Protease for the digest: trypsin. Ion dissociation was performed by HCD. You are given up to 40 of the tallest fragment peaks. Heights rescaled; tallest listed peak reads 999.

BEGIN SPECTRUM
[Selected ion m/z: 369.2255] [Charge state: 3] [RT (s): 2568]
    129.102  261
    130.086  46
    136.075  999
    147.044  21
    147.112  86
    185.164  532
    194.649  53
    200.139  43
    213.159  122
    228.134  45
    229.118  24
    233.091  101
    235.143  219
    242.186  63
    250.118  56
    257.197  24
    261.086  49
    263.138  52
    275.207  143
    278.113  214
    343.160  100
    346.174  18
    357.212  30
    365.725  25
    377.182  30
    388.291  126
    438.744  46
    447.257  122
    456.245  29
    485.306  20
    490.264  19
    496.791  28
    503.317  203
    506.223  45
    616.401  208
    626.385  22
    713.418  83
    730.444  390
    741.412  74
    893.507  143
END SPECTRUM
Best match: LVYNIDLKK
P(correct): 99%
Modified residues: none | Calculated mass: 1104.6543 Da | Precursor error: +0.3 ppm | Cleavages seen: 8 of 8 | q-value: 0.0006 | Precursor neutral mass: 1104.655 Da
Matched peaks: 136.075 -> imm Y, 185.164 -> a2+, 730.444 -> y6+, 129.102 -> y1-H2O+, 235.143 -> int(VY-CO), 278.113 -> int(YN), 616.401 -> y5+, 503.317 -> y4+, 275.207 -> y2+, 893.507 -> y7+, 388.291 -> y3+, 213.159 -> b2+, 447.257 -> y7++, 343.160 -> int(NID), 147.112 -> y1+, 713.418 -> y6-NH3+, 242.186 -> int(LK), 250.118 -> int(YN-CO), 194.649 -> y3++, 263.138 -> int(VY), 130.086 -> y1-NH3+, 438.744 -> y7-NH3++, 228.134 -> int(NI), 506.223 -> int(YNID), 200.139 -> int(NI-CO), 377.182 -> int(VYN), 357.212 -> y6-NH3++, 456.245 -> int(NIDL), 496.791 -> y8++, 365.725 -> y6++, 257.197 -> y2-H2O+, 229.118 -> int(ID), 485.306 -> y4-H2O+, 490.264 -> b4+